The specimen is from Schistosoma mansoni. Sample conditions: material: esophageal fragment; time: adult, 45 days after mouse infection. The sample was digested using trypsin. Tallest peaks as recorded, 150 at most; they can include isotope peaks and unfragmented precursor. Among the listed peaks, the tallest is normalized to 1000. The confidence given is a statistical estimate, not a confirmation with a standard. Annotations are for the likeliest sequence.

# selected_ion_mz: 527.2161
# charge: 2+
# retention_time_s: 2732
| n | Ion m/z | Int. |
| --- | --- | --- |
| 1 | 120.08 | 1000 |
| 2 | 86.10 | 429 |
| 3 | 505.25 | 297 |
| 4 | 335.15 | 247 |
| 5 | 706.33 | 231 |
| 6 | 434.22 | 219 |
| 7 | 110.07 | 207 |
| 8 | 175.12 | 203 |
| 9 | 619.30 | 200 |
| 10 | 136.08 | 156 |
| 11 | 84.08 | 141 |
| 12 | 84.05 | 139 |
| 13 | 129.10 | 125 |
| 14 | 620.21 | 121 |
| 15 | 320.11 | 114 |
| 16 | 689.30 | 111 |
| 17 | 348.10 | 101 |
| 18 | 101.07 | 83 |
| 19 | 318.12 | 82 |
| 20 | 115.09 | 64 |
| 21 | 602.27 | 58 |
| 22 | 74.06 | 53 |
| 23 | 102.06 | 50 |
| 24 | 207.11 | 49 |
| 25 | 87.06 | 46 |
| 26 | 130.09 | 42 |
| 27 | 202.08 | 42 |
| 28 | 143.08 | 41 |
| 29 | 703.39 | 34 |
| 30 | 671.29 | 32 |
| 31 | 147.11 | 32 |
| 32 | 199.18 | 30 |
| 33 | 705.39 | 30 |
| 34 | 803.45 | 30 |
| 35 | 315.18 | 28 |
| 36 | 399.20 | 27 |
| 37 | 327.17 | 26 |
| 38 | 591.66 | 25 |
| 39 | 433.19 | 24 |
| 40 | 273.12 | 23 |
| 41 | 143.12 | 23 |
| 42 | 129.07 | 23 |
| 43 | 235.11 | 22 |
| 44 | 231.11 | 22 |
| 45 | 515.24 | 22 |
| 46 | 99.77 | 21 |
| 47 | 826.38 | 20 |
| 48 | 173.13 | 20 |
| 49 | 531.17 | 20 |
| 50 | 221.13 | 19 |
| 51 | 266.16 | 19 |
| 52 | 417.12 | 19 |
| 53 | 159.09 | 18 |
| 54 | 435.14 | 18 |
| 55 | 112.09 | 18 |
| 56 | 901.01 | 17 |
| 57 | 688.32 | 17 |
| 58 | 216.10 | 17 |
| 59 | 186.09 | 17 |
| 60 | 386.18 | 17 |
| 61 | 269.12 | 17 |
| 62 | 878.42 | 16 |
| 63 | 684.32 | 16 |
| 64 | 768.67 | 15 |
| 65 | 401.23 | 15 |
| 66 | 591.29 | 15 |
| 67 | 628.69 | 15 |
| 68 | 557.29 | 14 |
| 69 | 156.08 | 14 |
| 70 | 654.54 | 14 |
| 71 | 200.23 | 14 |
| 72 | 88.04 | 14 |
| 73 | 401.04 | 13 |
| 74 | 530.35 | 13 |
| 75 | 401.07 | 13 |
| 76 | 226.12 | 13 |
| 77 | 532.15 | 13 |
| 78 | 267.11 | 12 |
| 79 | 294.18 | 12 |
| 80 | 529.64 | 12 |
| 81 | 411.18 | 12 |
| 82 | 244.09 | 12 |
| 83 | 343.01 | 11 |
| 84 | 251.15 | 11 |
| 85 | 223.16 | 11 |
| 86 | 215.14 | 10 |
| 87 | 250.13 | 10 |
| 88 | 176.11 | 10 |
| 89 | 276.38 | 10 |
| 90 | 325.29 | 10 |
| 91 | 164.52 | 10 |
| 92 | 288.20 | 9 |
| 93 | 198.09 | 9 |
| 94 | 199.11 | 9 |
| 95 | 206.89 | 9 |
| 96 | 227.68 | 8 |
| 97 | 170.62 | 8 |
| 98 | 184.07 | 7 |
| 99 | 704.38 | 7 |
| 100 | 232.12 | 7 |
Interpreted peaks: 87.06 [imm. N] | 112.09 [imm. R-NH3] | 120.08 [imm. F] | 175.12 [y1] | 184.07 [int(SN-H2O)] | 186.09 [int(NA)] | 202.08 [int(SN)] | 207.11 [int(FS-CO)] | 235.11 [int(FS)] | 273.12 [int(SNA)] | 318.12 [y2-NH3] | 320.11 [a3] | 335.15 [y2] | 348.10 [b3] | 417.12 [b4-H2O] | 434.22 [y3] | 435.14 [b4] | 505.25 [y4] | 531.17 [b5-H2O] | 532.15 [b5-NH3] | 602.27 [y5-NH3] | 619.30 [y5] | 620.21 [b6] | 688.32 [y6-H2O] | 689.30 [y6-NH3] | 706.33 [y6]
Interpretation: C[+39.9949]GFSNAVC[+57.0215]R, probability 70%
Measured neutral mass: 1052.418 Da